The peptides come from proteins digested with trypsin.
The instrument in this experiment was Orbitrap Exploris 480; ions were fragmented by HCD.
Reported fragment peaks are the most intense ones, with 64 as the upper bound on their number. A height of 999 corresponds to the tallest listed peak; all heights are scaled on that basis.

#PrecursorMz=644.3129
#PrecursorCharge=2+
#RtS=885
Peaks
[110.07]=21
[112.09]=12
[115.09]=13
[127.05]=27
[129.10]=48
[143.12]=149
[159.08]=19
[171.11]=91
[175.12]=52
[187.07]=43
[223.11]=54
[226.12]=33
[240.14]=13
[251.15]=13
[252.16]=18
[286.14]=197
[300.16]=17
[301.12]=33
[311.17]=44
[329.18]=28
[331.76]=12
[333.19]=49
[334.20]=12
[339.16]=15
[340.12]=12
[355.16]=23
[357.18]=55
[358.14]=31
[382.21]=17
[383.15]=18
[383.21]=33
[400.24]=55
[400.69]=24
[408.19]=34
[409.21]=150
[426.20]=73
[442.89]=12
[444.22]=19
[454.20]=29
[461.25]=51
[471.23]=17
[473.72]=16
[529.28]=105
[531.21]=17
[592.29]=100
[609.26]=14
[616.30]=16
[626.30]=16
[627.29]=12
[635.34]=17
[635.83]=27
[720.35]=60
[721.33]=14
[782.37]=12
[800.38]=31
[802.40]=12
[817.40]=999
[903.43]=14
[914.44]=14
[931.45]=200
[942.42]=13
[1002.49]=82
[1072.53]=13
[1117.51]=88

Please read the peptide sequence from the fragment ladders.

Taking the precursor at m/z 644.3129 with its charge of 2+, we get a neutral mass of 1286.611 Da.

y ions: C-terminus first, starting mass water plus a proton (19.018):
y1 175.12: +156.10 = R
y3 333.19: +158.07 = a gap consistent with A + S, or G + T
y4 461.25: +128.06 = Q
y5 592.29: +131.04 = M
y6 720.35: +128.06 = Q
y7 817.40: +97.05 = P
y8 931.45: +114.05 = N
y9 1002.49: +71.04 = A
y10 1117.51: +115.02 = D
From the last y ion to the whole peptide (MH+): 170.11 = a gap consistent with A + V, or G + L/I

b fragments, read from the N-terminus, starting with one proton (1.007):
b2 171.11: +170.10 = a gap consistent with A + V, or G + L/I
b3 286.14: +115.03 = D
b4 357.18: +71.04 = A
b5 471.23: +114.05 = N

Result: [gap 170.10]DANPQMQ[gap 158.07]R, incomplete where a mass is shown.

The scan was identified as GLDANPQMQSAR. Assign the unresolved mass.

Gap 170.10 -> GL (170.106)
Gap 158.07 -> SA (158.069)
Calculated mass 1286.604 Da; observed 1286.611 Da.

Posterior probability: 99%
Peak annotations:
175.12: y1
333.19: y3
461.25: y4
592.29: y5
720.35: y6
817.40: y7
409.21: y7++
931.45: y8
1002.49: y9
1117.51: y10
171.11: b2
286.14: b3
357.18: b4
471.23: b5
444.22: y4-NH3
800.38: y7-NH3
400.69: y7-NH3++
339.16: b4-H2O
454.20: b5-NH3
143.12: a2
329.18: a4
159.08: int(SA)
187.07: int(DA)
226.12: int(PQ)
300.16: int(LDA)
301.12: int(DAN)
112.09: immonium R-NH3